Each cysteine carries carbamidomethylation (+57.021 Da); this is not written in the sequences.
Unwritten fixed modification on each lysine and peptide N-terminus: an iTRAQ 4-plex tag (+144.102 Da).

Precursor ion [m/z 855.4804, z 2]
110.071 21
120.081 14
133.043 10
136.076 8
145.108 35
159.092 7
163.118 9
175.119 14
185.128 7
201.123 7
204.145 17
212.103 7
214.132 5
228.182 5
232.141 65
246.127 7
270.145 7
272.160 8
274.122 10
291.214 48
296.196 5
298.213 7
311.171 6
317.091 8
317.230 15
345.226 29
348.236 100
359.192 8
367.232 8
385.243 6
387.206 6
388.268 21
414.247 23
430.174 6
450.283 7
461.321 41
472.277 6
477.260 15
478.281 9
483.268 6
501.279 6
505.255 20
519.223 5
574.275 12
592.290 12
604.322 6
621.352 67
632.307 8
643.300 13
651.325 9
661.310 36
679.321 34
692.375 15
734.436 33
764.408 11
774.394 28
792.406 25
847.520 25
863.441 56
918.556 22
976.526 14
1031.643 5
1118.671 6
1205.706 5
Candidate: SICSSLALICIGK (almost certain)
PTMs: only the fixed ones | Elemental formula: C68[13C]6H132N18[15N]2O21S2 | Theoretical neutral mass: 1708.9459 Da | Precursor error: +0.2 ppm | Explained intensity: 78% | Protein's organism: Mus musculus | Precursor neutral mass: 1708.946 Da | Residues the ladder does not order: none
Fragment assignments:
110.071 21 ?
120.081 14 ?
133.043 10 C(cam) immonium
136.076 8 ?
145.108 35 intact tag
159.092 7 ?
163.118 9 ?
175.119 14 ?
185.128 7 internal LA
201.123 7 internal SL
204.145 17 a1
212.103 7 ?
214.132 5 ?
228.182 5 ?
232.141 65 b1
246.127 7 internal IC-CO
270.145 7 ?
272.160 8 internal SLA
274.122 10 internal IC
291.214 48 y1
296.196 5 ?
298.213 7 internal LAL
311.171 6 ?
317.091 8 ?
317.230 15 a2
345.226 29 b2
348.236 100 y2
359.192 8 internal SSLA
367.232 8 ?
385.243 6 internal SLAL
387.206 6 internal LIC
388.268 21 ?
414.247 23 ?
430.174 6 ?
450.283 7 ?
461.321 41 y3
472.277 6 ?
477.260 15 a3
478.281 9 ?
483.268 6 ?
501.279 6 ?
505.255 20 b3
519.223 5 ?
574.275 12 b4-H2O
592.290 12 b4
604.322 6 y4-NH3
621.352 67 y4
632.307 8 ?
643.300 13 ?
651.325 9 a5
661.310 36 b5-H2O
679.321 34 b5
692.375 15 ?
734.436 33 y5
764.408 11 a6
774.394 28 b6-H2O
792.406 25 b6
847.520 25 y6
863.441 56 b7
918.556 22 y7
976.526 14 b8
1031.643 5 y8
1118.671 6 y9
1205.706 5 y10

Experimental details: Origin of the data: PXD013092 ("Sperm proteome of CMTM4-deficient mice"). The sample was sourced from Mus musculus. The sample: material: sperm; itraq mix: Cmtm4 knockout and wild type. The protein sample was treated with trypsin for digestion. Instrument for these spectra: Q Exactive.